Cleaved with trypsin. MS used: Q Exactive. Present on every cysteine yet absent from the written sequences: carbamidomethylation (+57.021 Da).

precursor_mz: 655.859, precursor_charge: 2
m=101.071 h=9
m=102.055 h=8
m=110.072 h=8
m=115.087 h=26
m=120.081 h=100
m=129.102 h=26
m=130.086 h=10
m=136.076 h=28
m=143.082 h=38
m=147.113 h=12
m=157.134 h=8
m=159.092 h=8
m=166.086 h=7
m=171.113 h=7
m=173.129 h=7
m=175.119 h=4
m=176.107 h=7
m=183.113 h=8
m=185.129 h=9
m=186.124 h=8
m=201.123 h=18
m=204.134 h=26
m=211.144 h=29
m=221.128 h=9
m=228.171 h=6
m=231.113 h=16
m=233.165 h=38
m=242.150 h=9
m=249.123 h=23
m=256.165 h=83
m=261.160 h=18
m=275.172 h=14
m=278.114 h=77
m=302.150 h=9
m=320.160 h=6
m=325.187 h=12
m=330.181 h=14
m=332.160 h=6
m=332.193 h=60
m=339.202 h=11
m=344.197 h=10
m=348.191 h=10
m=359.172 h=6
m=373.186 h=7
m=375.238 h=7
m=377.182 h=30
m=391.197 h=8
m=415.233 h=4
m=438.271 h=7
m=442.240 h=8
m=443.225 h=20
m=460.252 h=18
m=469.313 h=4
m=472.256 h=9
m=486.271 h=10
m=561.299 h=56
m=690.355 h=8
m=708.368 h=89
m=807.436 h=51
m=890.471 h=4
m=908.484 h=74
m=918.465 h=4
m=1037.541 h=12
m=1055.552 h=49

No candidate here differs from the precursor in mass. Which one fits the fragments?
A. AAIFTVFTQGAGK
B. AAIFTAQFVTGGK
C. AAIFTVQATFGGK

(A)

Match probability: 99%
Matched peaks: 101.071: Imm-Q | 115.087: a2+ | 120.081: Imm-F | 129.102: y1-H2O+ | 130.086: y1-NH3+ | 143.082: b2+ | 147.113: y1+ | 157.134: internal-AI-CO | 173.129: internal-TV-CO | 183.113: internal-TV-H2O | 185.129: internal-AI | 186.124: y2-H2O+ | 201.123: internal-TV | 204.134: y2+ | 221.128: internal-FT-CO | 228.171: a3+ | 231.113: internal-FT-H2O | 233.165: internal-IF-CO | 249.123: internal-FT | 256.165: b3+ | 261.160: internal-IF | 275.172: y3+ | 330.181: internal-FTV-H2O | 332.193: y4+ | 348.191: internal-FTV | 359.172: internal-FTQ-H2O | 377.182: internal-FTQ | 443.225: y5-NH3+ | 460.252: y5+ | 486.271: b5-H2O+ | 561.299: y6+ | 690.355: y7-H2O+ | 708.368: y7+ | 807.436: y8+ | 890.471: y9-H2O+ | 908.484: y9+ | 1037.541: y10-H2O+ | 1055.552: y10+